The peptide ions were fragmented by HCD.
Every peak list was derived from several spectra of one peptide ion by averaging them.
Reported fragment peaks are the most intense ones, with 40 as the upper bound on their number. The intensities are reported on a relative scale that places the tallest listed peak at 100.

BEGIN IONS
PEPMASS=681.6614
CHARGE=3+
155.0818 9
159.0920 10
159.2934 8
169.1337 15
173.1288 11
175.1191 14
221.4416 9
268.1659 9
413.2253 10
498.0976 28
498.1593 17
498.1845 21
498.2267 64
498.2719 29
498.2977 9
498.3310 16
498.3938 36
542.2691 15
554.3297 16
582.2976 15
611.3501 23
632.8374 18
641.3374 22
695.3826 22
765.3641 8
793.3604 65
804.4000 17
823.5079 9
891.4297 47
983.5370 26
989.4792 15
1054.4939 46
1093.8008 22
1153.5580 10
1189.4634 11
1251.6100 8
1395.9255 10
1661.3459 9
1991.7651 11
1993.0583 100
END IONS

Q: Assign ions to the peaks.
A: 175.1191 y1, 413.2253 y3, 542.2691 y4, 582.2976 b6-H3PO4, 641.3374 y5, 695.3826 b7-H3PO4, 765.3641 a7, 793.3604 b7, 804.4000 y6, 891.4297 y7, 989.4792 b9, 1054.4939 y8, 1153.5580 y9

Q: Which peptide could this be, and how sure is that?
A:
* RGS[+79.9663]AIDLPVYSYVEHTR [0.99]